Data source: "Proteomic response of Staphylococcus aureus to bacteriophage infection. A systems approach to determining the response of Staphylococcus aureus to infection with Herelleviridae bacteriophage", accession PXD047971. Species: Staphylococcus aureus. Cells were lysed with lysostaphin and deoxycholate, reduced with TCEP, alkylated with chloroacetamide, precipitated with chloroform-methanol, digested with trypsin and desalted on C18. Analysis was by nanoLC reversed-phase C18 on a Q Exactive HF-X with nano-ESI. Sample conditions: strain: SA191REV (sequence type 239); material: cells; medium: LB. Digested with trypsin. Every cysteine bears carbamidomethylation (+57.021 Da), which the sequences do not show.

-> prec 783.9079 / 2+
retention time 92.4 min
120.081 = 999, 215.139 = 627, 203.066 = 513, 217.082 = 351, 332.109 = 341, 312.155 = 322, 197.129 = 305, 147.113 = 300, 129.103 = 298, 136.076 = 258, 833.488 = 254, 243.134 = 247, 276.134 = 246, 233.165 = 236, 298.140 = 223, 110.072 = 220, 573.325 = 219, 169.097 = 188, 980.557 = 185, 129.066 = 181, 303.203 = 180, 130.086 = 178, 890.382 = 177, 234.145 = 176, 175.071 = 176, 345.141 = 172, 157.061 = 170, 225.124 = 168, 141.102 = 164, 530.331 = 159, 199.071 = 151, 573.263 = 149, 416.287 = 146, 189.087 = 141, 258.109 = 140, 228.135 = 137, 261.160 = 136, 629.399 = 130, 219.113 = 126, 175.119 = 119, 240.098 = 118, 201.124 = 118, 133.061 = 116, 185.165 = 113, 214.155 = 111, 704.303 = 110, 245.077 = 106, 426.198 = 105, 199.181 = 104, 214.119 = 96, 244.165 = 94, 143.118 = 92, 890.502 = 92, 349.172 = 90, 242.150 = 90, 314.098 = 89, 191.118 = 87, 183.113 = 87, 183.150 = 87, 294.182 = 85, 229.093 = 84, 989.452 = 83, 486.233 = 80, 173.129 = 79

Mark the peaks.
y1 +K 147.113; y3 +GV 303.203; y4 +I 416.287; y5 +N 530.331; y6 +V 629.399; y8 +GF 833.488; y9 +F 980.557; b2 +EI 243.134; y1-H2O 129.103; y1-NH3 130.086; b2-H2O 225.124; b3-H2O 312.155; a2 215.139; internal-SEQ 345.141; imm(F) 120.081

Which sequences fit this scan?
EISEQFGFVNIGVK
Estimated confidence: almost certain
Further peaks fit a co-eluting peptide: SDELFAGLPAEQTVWMSHSDK, charge 3, m/z 783.37; its peaks: b2 203.066; b3 332.109; y3 349.172; y4 486.233; y5 573.263; y6 704.303; y7 890.382; y8 989.452